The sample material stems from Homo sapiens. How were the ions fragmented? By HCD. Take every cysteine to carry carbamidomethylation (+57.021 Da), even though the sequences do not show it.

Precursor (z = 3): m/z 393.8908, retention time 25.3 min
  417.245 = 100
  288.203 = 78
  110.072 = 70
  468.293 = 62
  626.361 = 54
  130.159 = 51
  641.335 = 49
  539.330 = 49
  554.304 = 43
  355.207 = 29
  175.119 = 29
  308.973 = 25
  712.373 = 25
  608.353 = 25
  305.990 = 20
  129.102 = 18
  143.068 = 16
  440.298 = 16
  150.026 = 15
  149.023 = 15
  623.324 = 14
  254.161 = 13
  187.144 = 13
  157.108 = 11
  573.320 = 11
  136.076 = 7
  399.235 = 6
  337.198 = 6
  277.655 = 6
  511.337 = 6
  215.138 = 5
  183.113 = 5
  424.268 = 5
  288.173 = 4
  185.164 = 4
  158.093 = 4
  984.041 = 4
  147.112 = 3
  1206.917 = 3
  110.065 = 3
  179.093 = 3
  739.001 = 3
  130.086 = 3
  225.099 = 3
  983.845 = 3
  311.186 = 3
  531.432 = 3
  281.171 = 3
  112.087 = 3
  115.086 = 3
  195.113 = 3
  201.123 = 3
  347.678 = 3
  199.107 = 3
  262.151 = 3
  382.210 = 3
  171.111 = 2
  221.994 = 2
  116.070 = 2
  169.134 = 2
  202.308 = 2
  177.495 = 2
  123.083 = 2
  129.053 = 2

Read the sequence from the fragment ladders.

The precursor, m/z 393.8908 with charge state 3+, has neutral mass 1178.651 Da.

Beginning at water plus a proton (19.018), read the y ions from the C-terminus:
y1 175.119: +156.101 = R
y2 288.203: +113.084 = L/I
y3 417.245: +129.042 = E
y4 554.304: +137.059 = H
y5 641.335: +87.031 = S
y6 712.373: +71.038 = A
From the end of the y ladder to the whole peptide (MH+): 467.28 = an unread stretch

b ladder, read from the N-terminal end, beginning with a proton (1.007):
b2 254.161: +253.154 = a gap that fits P + R (order open)
b3 355.207: +101.046 = T
b4 468.293: +113.086 = L/I
b5 539.330: +71.037 = A
b6 626.361: +87.031 = S

What the steps support is <gap 253.154>TLASHELR; they leave the rest open. L is written for L/I.

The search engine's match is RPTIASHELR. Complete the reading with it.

RP weighs 253.154, for the gap of 253.154.
Whole peptide: calculated 1178.652 Da, measured 1178.651.

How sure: 0.99
Matched peaks: 175.119: y1, 288.203: y2, 417.245: y3, 554.304: y4, 277.655: y4^2, 641.335: y5, 712.373: y6, 254.161: b2, 355.207: b3, 468.293: b4, 539.330: b5, 626.361: b6, 382.210: b7^2, 157.108: y1-18, 158.093: y1-17, 399.235: y3-18, 623.324: y5-18, 337.198: b3-18, 608.353: b6-18, 440.298: a4, 511.337: a5, 171.111: int. PT-28, 187.144: int. TI-28, 199.107: int. PT, 215.138: int. TI, 225.099: int. SH, 110.072: immonium H, 112.087: immonium R-17